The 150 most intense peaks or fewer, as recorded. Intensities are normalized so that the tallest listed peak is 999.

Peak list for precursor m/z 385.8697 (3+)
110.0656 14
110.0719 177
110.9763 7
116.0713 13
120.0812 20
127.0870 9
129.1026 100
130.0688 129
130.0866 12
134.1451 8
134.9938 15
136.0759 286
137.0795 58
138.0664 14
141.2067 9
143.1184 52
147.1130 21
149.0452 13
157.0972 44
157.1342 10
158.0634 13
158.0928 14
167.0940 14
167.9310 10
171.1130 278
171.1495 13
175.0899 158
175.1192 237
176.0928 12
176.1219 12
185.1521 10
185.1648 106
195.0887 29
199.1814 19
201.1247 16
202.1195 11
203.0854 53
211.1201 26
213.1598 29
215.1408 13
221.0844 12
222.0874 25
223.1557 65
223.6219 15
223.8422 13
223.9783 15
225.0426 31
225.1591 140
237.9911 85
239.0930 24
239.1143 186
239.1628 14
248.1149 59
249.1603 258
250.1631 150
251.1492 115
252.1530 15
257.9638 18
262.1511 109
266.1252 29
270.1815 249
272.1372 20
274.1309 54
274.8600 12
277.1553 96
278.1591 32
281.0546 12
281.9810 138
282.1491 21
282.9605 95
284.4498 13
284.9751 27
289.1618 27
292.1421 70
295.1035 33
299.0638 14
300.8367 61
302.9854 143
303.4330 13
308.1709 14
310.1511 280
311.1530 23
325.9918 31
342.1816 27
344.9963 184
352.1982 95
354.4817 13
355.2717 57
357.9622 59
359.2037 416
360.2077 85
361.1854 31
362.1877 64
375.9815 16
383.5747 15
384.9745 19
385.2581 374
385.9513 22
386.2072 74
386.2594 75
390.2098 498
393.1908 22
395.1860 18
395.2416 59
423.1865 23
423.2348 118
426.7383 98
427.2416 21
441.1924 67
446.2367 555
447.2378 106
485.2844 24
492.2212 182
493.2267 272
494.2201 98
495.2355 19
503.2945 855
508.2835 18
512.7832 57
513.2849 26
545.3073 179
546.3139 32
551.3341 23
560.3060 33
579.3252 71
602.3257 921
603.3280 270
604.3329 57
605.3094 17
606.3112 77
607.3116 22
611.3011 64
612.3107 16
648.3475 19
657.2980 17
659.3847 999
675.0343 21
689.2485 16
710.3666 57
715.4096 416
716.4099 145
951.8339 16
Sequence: MATHLGVSPSR 99%
Precursor mass error: +0.6 ppm | Cleavages seen: 10 of 10 | From protein: NFATC2-interacting protein (NFATC2IP, Q8NCF5) | Taxon: Homo sapiens | Measured neutral mass: 1154.587 Da | Residues the ladder does not order: none
Fragment ions:
m/z 110.07: Imm-H
m/z 158.09: y1-NH3+
m/z 175.09: a2+
m/z 175.12: y1+
m/z 176.09: a2+ 13C
m/z 176.12: y1+ 13C
m/z 203.09: b2+
m/z 223.62: y4++
m/z 262.15: y2+
m/z 270.18: internal LGV
m/z 292.14: internal ATH-H2O
m/z 308.17: internal HLG
m/z 310.15: internal ATH
m/z 311.15: internal ATH 13C
m/z 342.18: y3-NH3+
m/z 352.20: internal THL
m/z 359.20: y3+
m/z 360.21: y3+ 13C
m/z 423.23: internal ATHL
m/z 426.74: y8++
m/z 427.24: y8++ 13C
m/z 441.19: b4+
m/z 446.24: y4+
m/z 447.24: y4+ 13C
m/z 512.78: y10++
m/z 513.28: y10++ 13C
m/z 545.31: y5+
m/z 546.31: y5+ 13C
m/z 602.33: y6+
m/z 603.33: y6+ 13C
m/z 604.33: y6+ 13C2
m/z 611.30: b6+
m/z 710.37: b7+
m/z 715.41: y7+
m/z 716.41: y7+ 13C

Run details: Sampled organism(s): Homo sapiens. The experiment used HCD for fragmentation.